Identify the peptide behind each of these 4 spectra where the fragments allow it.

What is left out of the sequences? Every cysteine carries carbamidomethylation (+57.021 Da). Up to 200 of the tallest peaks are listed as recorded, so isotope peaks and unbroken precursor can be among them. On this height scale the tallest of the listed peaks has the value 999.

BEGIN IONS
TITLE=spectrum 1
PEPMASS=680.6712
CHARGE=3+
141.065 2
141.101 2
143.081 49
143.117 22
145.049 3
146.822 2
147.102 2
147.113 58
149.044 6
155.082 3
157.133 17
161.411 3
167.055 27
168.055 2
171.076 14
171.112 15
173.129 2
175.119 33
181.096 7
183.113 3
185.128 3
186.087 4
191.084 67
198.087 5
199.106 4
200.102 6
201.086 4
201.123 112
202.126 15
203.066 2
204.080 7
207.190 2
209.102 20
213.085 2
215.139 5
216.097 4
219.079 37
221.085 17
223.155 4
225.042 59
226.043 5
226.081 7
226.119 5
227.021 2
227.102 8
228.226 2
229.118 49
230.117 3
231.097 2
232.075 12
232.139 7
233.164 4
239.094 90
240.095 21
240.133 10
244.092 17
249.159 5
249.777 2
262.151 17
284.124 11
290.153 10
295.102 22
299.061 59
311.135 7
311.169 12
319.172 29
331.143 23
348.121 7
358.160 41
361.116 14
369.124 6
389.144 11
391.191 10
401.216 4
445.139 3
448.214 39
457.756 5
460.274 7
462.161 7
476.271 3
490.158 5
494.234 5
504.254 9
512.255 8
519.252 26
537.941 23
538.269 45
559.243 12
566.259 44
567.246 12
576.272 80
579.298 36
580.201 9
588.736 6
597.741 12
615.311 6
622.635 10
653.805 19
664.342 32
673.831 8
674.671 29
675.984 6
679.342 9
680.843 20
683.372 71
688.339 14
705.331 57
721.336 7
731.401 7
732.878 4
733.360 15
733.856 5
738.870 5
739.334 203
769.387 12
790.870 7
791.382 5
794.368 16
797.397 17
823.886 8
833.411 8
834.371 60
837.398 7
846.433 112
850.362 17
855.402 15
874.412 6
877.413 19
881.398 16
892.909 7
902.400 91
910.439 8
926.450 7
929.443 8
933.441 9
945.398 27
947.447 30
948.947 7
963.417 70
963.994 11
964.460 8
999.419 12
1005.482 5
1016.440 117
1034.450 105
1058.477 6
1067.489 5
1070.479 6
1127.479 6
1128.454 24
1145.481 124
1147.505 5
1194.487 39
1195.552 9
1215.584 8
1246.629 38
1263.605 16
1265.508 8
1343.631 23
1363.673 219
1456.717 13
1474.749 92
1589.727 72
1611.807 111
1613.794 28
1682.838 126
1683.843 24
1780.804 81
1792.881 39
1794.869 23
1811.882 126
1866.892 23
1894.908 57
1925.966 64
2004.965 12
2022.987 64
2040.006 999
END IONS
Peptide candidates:
1) DLEAHIDSANKN(deam)RDEAIK (prob. 0.90)
Labelled peaks:
- 147.113: y1
- 201.123: a2
- 202.126: a2 iso1
- 229.118: b2
- 358.160: b3
- 401.216: SANK internal
- 460.274: y4
- 566.259: b5
- 615.311: y11-17^2
- 674.671: p-18^3
- 731.401: y6
- 733.360: b13^2
- 733.856: b13^2 iso1
- 790.870: b14^2
- 794.368: b7
- 797.397: y14-18^2
- 833.411: y15-17^2
- 846.433: y7
- 881.398: b8
- 947.447: b17^2
- 1246.629: y11
- 1474.749: y13
- 1611.807: y14
- 1682.838: y15
- 1683.843: y15 iso1
- 1780.804: b16
- 1794.869: y16-17
- 1811.882: y16
- 2040.006: p

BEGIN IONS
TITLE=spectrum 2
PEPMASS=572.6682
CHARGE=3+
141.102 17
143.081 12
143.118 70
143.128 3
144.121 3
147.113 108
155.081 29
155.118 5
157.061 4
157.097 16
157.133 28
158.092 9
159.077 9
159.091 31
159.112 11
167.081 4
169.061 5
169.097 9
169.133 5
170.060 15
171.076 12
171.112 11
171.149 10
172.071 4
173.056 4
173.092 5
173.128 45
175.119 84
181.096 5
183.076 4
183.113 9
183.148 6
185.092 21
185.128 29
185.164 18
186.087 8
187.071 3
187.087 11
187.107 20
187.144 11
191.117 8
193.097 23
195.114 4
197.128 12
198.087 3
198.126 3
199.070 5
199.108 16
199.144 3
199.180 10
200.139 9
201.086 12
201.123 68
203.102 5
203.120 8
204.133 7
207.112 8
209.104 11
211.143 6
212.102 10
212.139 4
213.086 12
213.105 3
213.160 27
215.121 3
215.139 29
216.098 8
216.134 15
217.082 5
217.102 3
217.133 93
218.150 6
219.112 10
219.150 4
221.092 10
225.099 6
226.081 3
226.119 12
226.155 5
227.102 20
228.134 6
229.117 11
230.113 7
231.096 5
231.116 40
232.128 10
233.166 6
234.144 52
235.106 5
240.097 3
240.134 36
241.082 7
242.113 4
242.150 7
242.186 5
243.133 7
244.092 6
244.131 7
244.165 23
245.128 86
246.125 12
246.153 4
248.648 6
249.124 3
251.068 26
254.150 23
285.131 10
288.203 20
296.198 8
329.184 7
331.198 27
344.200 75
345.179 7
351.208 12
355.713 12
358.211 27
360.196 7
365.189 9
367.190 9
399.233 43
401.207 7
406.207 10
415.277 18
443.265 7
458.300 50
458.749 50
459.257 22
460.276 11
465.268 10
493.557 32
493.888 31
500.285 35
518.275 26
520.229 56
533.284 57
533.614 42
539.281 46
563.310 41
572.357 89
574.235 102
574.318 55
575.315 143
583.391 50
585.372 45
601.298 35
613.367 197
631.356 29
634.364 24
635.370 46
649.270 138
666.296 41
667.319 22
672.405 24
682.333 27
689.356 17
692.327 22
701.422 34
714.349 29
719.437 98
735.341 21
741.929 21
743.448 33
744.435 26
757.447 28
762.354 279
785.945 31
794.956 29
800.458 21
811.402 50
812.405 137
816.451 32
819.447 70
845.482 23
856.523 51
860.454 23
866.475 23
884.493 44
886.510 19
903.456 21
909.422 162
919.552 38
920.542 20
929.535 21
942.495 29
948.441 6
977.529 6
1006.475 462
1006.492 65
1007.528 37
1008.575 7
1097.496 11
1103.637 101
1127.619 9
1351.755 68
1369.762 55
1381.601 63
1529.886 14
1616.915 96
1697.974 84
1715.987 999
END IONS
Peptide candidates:
1) VSNK(me)GLPSSIEK(me)TISK (prob. 0.75)
2) VSNK(me)GLPSSIE(me)KTISK (prob. 0.15)
Localization is not certain.
Labelled peaks (first sequence):
- 147.113: y1
- 159.112: a2
- 169.097: b2-18
- 187.107: b2
- 216.134: y2-18
- 234.144: y2
- 351.208: y6-18^2
- 355.713: b7^2
- 399.233: b8^2
- 443.265: b4
- 460.276: y8^2
- 500.285: b5
- 585.372: a6
- 613.367: b6
- 701.422: y6-18
- 719.437: y6
- 741.929: b14^2
- 800.458: y15-17^2
- 866.475: b9-18
- 884.493: b9
- 919.552: y8
- 1103.637: y10
- 1351.755: b13-18
- 1369.762: b13
- 1529.886: y14
- 1616.915: y15
- 1715.987: p

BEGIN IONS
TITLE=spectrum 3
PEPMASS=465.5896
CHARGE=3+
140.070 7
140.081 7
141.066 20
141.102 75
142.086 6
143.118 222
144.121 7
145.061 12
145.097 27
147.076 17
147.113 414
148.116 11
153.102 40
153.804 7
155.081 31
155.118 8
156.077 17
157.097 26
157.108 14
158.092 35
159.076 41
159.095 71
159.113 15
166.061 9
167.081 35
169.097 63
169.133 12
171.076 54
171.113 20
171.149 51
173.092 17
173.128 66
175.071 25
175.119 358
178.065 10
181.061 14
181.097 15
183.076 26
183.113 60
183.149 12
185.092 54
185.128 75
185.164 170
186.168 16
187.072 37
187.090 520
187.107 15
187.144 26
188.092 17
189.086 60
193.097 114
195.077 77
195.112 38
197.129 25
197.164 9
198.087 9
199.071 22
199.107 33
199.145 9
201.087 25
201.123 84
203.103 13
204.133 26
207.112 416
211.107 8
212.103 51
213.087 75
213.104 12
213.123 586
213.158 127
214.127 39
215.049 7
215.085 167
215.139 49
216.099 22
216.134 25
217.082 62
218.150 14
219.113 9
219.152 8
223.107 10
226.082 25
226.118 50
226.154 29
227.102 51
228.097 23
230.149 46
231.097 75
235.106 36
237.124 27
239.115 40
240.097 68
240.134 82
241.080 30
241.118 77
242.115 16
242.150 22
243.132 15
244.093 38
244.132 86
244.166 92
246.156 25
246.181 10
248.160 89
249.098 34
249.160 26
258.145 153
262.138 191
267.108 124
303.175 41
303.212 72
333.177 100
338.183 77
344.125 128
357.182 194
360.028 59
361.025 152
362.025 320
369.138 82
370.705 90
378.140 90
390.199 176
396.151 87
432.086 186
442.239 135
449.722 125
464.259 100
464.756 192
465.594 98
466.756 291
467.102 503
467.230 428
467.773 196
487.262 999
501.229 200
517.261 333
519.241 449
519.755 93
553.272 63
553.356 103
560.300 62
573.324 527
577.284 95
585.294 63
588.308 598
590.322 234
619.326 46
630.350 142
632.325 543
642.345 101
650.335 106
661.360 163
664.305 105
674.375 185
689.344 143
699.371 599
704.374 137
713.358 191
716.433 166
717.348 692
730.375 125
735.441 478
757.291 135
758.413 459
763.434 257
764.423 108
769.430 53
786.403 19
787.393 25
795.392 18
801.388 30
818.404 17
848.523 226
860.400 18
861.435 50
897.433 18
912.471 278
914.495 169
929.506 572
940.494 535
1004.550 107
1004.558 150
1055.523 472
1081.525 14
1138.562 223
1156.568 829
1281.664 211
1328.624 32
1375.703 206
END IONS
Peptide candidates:
1) LKK(me)DTYIENEK (prob. 0.25)
2) LK(me)KDTYIENEK (prob. 0.10)
Localization is not certain.
Labelled peaks (first sequence):
- 147.113: y1
- 148.116: y1 iso1
- 187.090: y3-17^2
- 258.145: y2-18
- 390.199: y3
- 501.229: y4-18
- 519.241: y4
- 560.300: b9^2
- 577.284: y9^2
- 632.325: y5
- 735.441: a6
- 763.434: b6
- 795.392: y6
- 1281.664: y10

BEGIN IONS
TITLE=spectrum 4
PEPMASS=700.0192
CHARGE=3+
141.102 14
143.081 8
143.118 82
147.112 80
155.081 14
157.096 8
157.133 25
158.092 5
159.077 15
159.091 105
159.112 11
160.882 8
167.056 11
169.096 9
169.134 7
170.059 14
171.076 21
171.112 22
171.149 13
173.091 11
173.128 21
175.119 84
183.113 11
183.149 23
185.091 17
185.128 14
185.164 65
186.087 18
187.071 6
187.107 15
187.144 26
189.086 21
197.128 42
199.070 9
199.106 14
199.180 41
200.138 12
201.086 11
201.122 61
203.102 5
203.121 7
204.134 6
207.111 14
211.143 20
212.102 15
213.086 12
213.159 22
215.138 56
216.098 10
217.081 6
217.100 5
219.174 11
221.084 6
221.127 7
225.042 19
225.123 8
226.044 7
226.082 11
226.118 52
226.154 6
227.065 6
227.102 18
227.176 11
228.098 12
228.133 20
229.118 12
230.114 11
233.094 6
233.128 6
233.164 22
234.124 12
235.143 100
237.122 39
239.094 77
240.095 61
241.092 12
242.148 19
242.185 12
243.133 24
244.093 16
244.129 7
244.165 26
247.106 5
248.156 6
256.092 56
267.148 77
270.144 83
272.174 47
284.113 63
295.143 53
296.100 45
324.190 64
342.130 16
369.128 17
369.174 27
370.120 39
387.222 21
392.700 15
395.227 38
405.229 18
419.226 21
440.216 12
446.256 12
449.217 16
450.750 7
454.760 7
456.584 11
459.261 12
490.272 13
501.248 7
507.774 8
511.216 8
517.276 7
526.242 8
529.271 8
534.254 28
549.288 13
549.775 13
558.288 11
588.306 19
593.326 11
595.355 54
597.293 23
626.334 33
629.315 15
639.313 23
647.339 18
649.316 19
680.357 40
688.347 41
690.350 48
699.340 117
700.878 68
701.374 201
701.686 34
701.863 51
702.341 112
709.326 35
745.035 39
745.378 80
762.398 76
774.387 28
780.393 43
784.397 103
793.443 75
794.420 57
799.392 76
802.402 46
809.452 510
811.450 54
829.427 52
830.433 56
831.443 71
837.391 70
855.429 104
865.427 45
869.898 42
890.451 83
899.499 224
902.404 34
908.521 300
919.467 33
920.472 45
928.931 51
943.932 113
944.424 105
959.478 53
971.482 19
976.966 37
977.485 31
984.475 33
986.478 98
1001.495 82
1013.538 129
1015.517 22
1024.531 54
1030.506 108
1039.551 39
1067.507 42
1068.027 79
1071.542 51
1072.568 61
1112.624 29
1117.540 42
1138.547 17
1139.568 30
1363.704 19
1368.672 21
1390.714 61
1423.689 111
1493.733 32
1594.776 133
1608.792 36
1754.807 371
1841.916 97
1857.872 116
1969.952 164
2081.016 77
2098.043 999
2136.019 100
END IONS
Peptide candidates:
1) K(fo)LEMDLKDLEAHIDSANK (prob. 0.30)
2) KLEMDLK(fo)DLEAHIDSANK (prob. 0.10)
Localization is not certain.
Labelled peaks (first sequence):
- 147.112: y1
- 242.185: a2
- 244.129: y2-17
- 392.700: y7^2
- 419.226: y4
- 501.248: b8^2
- 534.254: y5
- 549.288: y10^2
- 629.315: y6-18
- 647.339: y6
- 649.316: b11-17^2
- 774.387: b13-17^2
- 784.397: y7
- 855.429: y8
- 919.467: b16^2
- 971.482: y17^2
- 984.475: y9
- 1001.495: b8
- 2098.043: p

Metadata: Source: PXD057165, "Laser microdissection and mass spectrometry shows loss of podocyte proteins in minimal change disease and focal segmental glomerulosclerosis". Source species: Homo sapiens. The sample: material: kidney glomeruli (laser-microdissected, FFPE biopsy); clinical group: membranous nephropathy. Proteolytic enzyme: trypsin. The mass spectrometer used for acquisition was Q Exactive.